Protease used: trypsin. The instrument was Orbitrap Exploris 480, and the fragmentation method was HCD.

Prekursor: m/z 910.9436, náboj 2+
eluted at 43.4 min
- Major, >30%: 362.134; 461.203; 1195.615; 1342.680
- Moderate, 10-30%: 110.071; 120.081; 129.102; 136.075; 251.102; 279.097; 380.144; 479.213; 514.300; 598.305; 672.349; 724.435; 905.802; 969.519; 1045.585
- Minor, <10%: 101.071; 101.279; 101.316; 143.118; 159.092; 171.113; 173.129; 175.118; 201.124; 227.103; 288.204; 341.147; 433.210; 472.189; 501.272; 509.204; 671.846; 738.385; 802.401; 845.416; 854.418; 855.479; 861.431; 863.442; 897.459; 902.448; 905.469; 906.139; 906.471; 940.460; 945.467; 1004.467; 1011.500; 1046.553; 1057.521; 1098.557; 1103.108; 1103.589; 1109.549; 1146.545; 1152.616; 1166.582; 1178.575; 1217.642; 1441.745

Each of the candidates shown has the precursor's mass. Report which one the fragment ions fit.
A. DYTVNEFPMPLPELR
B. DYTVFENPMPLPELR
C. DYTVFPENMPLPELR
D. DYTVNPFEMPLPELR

DYTVFPENMPLPELR, choice C.

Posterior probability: 90%
Marked peaks:
120.08	imm F
136.08	imm Y
173.13	internal TV-CO
175.12	y1
201.12	internal TV
227.10	internal PE
251.10	a2
279.10	b2
288.20	y2
341.15	internal PEN
362.13	b3-H2O
380.14	b3
461.20	b4-H2O
472.19	internal PENM
479.21	b4
514.30	y4
598.31	y10²⁺
671.85	y11²⁺
672.35	y11²⁺ isotope
724.44	y6
855.48	y7
902.45	precursor-NH3²⁺
969.52	y8
1098.56	y9
1178.58	y10-NH3
1195.62	y10
1342.68	y11
1441.75	y12